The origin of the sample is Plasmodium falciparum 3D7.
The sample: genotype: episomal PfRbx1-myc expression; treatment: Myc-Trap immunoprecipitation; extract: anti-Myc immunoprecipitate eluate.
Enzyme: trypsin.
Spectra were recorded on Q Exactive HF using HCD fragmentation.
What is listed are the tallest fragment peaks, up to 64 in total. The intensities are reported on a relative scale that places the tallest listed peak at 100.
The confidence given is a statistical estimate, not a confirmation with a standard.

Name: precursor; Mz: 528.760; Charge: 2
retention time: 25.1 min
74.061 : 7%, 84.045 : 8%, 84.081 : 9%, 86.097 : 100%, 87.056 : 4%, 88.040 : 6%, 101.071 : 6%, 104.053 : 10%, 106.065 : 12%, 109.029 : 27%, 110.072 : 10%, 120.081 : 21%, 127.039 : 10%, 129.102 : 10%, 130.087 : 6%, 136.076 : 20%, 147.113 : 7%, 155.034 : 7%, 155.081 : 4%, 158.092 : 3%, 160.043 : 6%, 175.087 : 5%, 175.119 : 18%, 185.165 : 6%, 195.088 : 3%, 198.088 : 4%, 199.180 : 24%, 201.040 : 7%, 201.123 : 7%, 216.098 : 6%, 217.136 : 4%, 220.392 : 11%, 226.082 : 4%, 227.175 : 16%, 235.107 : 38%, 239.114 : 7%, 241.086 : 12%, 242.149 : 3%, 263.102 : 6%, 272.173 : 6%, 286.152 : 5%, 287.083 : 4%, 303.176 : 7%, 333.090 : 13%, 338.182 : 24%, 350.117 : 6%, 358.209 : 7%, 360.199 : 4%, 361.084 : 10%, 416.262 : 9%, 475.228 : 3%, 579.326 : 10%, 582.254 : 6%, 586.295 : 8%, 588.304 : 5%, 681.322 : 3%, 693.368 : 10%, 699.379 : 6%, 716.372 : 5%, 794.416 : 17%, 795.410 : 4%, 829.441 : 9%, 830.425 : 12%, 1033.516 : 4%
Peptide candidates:
#1 DFTNYIQR, confident, 99%
PTMs: none; Formula: C47H69N13O15; Calculated monoisotopic mass: 1055.5036 Da; Intensity explained: 46%; Bonds covered: 6 of 7
Fragment matches: 74.061: Imm-T | 84.045: Imm-Q-NH3 | 86.097: Imm-L/I | 87.056: Imm-N | 88.040: a1+ | 101.071: Imm-Q | 120.081: Imm-F | 136.076: Imm-Y | 158.092: y1-NH3+ | 175.119: y1+ | 198.088: internal TN-H2O | 216.098: internal TN | 235.107: a2+ | 242.149: internal IQ | 263.102: b2+ | 286.152: y2-NH3+ | 303.176: y2+ | 416.262: y3+ | 579.326: y4+ | 693.368: y5+ | 794.416: y6+